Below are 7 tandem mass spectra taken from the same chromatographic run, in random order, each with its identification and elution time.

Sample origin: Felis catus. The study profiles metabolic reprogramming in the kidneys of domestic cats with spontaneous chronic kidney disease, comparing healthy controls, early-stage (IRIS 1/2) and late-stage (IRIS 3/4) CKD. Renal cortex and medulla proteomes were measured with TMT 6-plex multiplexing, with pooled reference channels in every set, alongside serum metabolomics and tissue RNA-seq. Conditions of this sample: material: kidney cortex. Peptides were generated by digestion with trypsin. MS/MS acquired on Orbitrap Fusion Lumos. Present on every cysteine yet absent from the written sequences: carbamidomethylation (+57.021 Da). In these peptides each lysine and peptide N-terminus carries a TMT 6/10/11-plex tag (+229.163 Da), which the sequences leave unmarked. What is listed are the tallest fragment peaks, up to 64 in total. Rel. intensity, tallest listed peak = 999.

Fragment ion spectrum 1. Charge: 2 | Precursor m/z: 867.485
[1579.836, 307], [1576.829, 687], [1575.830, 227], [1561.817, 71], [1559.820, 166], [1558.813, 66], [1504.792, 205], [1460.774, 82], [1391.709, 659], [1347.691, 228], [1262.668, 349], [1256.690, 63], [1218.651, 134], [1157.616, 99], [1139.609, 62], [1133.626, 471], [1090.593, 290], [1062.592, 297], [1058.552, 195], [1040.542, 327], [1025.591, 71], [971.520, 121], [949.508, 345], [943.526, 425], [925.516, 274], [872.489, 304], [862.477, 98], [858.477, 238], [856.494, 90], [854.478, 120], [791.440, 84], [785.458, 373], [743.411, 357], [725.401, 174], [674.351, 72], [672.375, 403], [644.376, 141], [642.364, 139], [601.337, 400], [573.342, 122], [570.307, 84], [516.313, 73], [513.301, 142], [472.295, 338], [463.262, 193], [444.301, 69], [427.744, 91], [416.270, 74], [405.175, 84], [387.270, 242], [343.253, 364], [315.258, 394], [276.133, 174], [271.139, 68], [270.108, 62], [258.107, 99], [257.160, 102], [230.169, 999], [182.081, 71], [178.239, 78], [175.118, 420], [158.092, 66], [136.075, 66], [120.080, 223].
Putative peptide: IEEALSAFQELVR
Chance of being right: 99%
Close rivals: nothing close
Peak labels: 175.118 (y1), 387.270 (y3), 516.313 (y4), 644.376 (y5), 791.440 (y6), 862.477 (y7), 949.508 (y8), 1062.592 (y9), 1133.626 (y10), 1262.668 (y11), 1391.709 (y12), 343.253 (b1), 472.295 (b2), 601.337 (b3), 672.375 (b4), 785.458 (b5), 872.489 (b6), 943.526 (b7), 1090.593 (b8), 1218.651 (b9), 1347.691 (b10), 1460.774 (b11), 158.092 (y1-NH3), 257.160 (y2-NH3), 854.478 (b6-H2O), 925.516 (b7-H2O), 315.258 (a1), 444.301 (a2), 573.342 (a3), 858.477 (precursor-H2O^2), 258.107 (internal-QE), 276.133 (internal-FQ), 405.175 (internal-FQE), 120.080 (immonium F), 230.169 (cleaved tag)
Retention time: 159.9 min

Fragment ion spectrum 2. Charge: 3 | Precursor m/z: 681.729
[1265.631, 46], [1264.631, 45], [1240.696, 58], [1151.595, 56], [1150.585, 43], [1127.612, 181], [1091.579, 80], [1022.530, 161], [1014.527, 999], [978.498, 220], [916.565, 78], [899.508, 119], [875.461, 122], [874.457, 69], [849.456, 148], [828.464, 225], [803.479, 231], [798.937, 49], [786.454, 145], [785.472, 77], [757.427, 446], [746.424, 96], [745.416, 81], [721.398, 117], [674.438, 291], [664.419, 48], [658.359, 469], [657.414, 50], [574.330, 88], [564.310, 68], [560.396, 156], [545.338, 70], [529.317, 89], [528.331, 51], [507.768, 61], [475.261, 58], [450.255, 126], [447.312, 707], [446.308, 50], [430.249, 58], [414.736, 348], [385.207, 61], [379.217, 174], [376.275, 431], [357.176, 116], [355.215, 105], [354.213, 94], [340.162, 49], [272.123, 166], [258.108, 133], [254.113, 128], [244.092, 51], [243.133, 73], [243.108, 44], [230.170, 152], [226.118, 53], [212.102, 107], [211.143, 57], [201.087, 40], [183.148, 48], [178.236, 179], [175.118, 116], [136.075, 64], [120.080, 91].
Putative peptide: AEVEVAADLLENLAK
Chance of being right: 99%
Close rivals: nothing close
Peak labels: 376.275 (y1), 447.312 (y2), 560.396 (y3), 674.438 (y4), 803.479 (y5), 916.565 (y6), 430.249 (b2), 529.317 (b3), 658.359 (b4), 757.427 (b5), 828.464 (b6), 899.508 (b7), 1014.527 (b8), 1127.612 (b9), 1240.696 (b10), 657.414 (y4-NH3), 785.472 (y5-H2O), 786.454 (y5-NH3), 243.133 (internal-LE), 244.092 (internal-EN), 258.108 (internal-AAD), 357.176 (internal-LEN), 230.170 (cleaved tag)
Retention time: 158.8 min

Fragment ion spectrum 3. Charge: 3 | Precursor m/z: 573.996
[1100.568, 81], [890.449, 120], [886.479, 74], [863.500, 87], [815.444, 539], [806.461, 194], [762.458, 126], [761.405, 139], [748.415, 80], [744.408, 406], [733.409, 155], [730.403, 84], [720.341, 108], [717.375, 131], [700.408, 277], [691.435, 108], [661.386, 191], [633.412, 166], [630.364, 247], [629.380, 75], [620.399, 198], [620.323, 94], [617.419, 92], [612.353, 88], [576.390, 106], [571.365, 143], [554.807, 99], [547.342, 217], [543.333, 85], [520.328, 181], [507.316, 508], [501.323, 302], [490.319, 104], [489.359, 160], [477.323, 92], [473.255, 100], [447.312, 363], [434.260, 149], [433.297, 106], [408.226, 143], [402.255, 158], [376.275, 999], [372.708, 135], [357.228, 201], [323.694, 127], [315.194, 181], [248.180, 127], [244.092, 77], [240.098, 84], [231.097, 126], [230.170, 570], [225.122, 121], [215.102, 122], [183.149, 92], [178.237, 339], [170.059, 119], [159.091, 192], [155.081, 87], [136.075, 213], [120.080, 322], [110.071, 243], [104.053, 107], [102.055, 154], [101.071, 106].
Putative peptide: TAVQDAVDALMK
Chance of being right: 99%
Close rivals: nothing close
Peak labels: 376.275 (y1), 507.316 (y2), 620.399 (y3), 691.435 (y4), 806.461 (y5), 402.255 (b2), 501.323 (b3), 629.380 (b4), 744.408 (b5), 815.444 (b6), 1100.568 (b9), 612.353 (b4-NH3), 101.071 (immonium Q), 104.053 (immonium M), 230.170 (cleaved tag)
Retention time: 142.8 min

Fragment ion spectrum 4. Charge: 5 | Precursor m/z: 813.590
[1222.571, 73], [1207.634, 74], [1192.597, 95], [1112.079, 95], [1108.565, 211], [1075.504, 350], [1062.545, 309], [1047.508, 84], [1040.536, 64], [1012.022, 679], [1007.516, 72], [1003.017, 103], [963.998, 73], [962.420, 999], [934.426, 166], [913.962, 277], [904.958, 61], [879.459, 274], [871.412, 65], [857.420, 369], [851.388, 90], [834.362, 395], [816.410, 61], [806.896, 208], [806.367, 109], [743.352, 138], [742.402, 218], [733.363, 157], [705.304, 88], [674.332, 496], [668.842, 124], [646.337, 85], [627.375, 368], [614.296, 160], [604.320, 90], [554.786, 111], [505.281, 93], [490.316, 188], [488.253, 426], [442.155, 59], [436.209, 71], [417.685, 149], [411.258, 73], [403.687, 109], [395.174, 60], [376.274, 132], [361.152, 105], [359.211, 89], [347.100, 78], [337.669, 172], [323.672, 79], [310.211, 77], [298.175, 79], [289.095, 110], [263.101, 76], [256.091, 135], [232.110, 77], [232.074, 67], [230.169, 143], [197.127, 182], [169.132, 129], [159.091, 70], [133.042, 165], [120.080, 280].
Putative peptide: EEWCQIFDGTDACVTPVLTFEEVTQHDHNK
Chance of being right: 99%
Close rivals: nothing close
Peak labels: 376.274 (y1), 490.316 (y2), 627.375 (y3), 742.402 (y4), 879.459 (y5), 1007.516 (y6), 1108.565 (y7), 554.786 (y7^2), 1207.634 (y8), 604.320 (y8^2), 668.842 (y9^2), 733.363 (y10^2), 806.896 (y11^2), 857.420 (y12^2), 913.962 (y13^2), 1012.022 (y15^2), 1062.545 (y16^2), 1112.079 (y17^2), 359.211 (b1), 488.253 (b2), 674.332 (b3), 834.362 (b4), 962.420 (b5), 1075.504 (b6), 1222.571 (b7), 904.958 (y13-H2O^2), 1003.017 (y15-H2O^2), 646.337 (a3), 806.367 (a4), 934.426 (a5), 1047.508 (a6), 169.132 (internal-PV-CO), 197.127 (internal-PV), 232.074 (internal-AC), 263.101 (internal-FD), 289.095 (internal-CQ), 298.175 (internal-VTP), 310.211 (internal-PVL), 347.100 (internal-DAC), 361.152 (internal-CVT), 411.258 (internal-TPVL), 120.080 (immonium F), 133.042 (immonium C(cam)), 159.091 (immonium W), 230.169 (cleaved tag)
Retention time: 148.9 min

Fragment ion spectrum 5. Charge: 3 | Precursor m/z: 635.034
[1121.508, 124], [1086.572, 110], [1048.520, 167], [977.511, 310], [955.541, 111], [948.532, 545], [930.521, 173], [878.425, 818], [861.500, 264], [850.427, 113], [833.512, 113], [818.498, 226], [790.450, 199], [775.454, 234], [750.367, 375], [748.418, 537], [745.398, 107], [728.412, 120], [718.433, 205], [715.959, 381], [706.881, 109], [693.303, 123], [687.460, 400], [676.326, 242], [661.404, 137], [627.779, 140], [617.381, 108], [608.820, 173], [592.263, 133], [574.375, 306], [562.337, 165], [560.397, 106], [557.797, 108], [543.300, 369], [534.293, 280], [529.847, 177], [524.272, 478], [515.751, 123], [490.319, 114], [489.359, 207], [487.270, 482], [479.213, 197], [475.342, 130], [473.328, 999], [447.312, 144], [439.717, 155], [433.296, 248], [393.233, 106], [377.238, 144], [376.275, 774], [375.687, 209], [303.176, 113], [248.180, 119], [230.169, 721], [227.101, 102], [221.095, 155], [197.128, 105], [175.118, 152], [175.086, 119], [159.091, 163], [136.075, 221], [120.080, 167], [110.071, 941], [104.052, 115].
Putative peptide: VGFTNISHMLTPK
Chance of being right: 99%
Close rivals: nothing close
Peak labels: 376.275 (y1), 473.328 (y2), 574.375 (y3), 687.460 (y4), 818.498 (y5), 748.418 (b5), 861.500 (b6), 948.532 (b7), 543.300 (b8^2), 608.820 (b9^2), 930.521 (b7-H2O), 534.293 (b8-H2O^2), 706.881 (b11-H2O^2), 104.052 (immonium M), 110.071 (immonium H), 120.080 (immonium F), 230.169 (cleaved tag)
Retention time: 117.9 min

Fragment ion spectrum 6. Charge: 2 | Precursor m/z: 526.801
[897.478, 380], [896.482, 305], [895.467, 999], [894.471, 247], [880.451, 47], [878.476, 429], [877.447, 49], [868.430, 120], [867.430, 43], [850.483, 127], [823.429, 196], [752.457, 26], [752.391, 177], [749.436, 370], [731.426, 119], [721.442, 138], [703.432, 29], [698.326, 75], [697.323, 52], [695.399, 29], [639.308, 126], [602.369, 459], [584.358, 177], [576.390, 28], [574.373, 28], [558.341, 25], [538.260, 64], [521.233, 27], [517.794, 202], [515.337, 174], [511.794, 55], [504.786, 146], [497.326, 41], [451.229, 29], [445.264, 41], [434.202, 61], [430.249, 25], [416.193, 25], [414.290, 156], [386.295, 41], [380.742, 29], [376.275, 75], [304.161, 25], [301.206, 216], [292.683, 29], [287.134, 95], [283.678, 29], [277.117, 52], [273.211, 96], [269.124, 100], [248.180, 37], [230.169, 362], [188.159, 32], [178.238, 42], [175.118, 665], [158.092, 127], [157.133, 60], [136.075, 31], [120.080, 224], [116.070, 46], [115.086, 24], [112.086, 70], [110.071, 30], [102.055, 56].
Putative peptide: ALTSFER
Chance of being right: 99%
Close rivals: nothing close
Peak labels: 175.118 (y1), 304.161 (y2), 451.229 (y3), 538.260 (y4), 639.308 (y5), 752.391 (y6), 301.206 (b1), 414.290 (b2), 515.337 (b3), 602.369 (b4), 749.436 (b5), 878.476 (b6), 158.092 (y1-NH3), 287.134 (y2-NH3), 434.202 (y3-NH3), 521.233 (y4-NH3), 497.326 (b3-H2O), 584.358 (b4-H2O), 731.426 (b5-H2O), 273.211 (a1), 386.295 (a2), 574.373 (a4), 721.442 (a5), 850.483 (a6), 517.794 (precursor-H2O^2), 277.117 (internal-FE), 102.055 (immonium E), 112.086 (immonium R-NH3), 120.080 (immonium F), 230.169 (cleaved tag)
Retention time: 47.2 min

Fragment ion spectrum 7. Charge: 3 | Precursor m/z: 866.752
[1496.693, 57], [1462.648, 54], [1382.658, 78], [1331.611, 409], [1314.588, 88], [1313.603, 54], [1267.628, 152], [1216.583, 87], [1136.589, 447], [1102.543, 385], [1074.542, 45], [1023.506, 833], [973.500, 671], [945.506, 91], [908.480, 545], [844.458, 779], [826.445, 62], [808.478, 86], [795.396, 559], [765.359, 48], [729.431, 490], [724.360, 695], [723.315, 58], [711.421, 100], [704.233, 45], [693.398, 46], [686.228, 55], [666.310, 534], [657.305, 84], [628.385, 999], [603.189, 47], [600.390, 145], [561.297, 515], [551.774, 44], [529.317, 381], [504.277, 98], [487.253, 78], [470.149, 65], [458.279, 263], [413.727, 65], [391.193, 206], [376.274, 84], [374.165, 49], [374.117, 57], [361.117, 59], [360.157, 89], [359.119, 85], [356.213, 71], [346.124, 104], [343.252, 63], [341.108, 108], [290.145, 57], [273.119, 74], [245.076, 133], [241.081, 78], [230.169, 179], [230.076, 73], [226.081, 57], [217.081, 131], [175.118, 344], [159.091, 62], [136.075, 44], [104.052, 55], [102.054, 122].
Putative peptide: LDAVTDEENDMLDLAYGLTDR
Chance of being right: 99%
Close rivals: nothing close
Peak labels: 175.118 (y1), 290.145 (y2), 391.193 (y3), 504.277 (y4), 561.297 (y5), 724.360 (y6), 795.396 (y7), 908.480 (y8), 1023.506 (y9), 1136.589 (y10), 1267.628 (y11), 1382.658 (y12), 1496.693 (y13), 343.252 (b1), 458.279 (b2), 529.317 (b3), 628.385 (b4), 729.431 (b5), 844.458 (b6), 973.500 (b7), 1102.543 (b8), 1216.583 (b9), 1331.611 (b10), 1462.648 (b11), 273.119 (y2-NH3), 374.165 (y3-NH3), 487.253 (y4-NH3), 711.421 (b5-H2O), 826.445 (b6-H2O), 1313.603 (b10-H2O), 1314.588 (b10-NH3), 600.390 (a4), 945.506 (a7), 1074.542 (a8), 217.081 (internal-TD), 230.076 (internal-ND), 245.076 (internal-DE), 341.108 (internal-END-H2O), 346.124 (internal-TDE), 359.119 (internal-END), 360.157 (internal-DML), 361.117 (internal-NDM), 374.117 (internal-DEE), 102.054 (immonium E), 104.052 (immonium M), 136.075 (immonium Y), 230.169 (cleaved tag)
Retention time: 162.0 min